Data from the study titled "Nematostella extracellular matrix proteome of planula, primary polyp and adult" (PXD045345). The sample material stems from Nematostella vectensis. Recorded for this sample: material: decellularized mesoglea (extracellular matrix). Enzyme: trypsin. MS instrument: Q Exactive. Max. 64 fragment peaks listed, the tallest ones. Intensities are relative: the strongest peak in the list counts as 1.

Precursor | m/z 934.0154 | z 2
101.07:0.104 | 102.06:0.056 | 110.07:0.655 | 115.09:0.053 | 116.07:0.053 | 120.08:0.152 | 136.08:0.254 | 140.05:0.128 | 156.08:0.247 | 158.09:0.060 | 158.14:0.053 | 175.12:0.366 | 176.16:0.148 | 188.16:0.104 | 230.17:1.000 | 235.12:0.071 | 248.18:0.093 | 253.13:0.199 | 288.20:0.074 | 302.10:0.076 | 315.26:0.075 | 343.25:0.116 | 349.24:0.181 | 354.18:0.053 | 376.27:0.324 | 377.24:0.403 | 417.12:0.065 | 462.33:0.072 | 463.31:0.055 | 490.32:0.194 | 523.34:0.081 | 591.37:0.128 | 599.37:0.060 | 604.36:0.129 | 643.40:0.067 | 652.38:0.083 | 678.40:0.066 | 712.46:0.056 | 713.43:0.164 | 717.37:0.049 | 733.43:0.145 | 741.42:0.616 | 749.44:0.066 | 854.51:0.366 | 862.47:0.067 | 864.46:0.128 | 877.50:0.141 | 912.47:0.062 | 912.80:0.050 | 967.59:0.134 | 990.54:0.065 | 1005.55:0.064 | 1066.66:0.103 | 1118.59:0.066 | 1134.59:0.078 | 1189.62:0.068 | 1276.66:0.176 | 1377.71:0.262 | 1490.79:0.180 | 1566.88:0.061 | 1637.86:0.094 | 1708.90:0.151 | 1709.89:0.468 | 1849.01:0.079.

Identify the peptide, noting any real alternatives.
1. (tmt)-FITSAQQEFGLQIR, firm

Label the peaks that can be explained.
101.07 → imm Q
102.06 → imm E
120.08 → imm F
158.09 → y1-NH3
175.12 → y1
230.17 → tag ion
288.20 → y2
349.24 → a1
377.24 → b1
462.33 → a2
490.32 → b2
591.37 → b3
678.40 → b4
733.43 → y6
749.44 → b5
862.47 → y7
877.50 → b6
990.54 → y8
1005.55 → b7
1118.59 → y9
1134.59 → b8
1189.62 → y10
1276.66 → y11
1377.71 → y12
1490.79 → y13

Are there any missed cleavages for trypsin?
There are none.

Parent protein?
Uncharacterized protein (NEMVEDRAFT_v1g240817, A7RUP7), residues 68 to 81.

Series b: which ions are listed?
b1, b2, b3, b4, b5, b6, b7 and b8.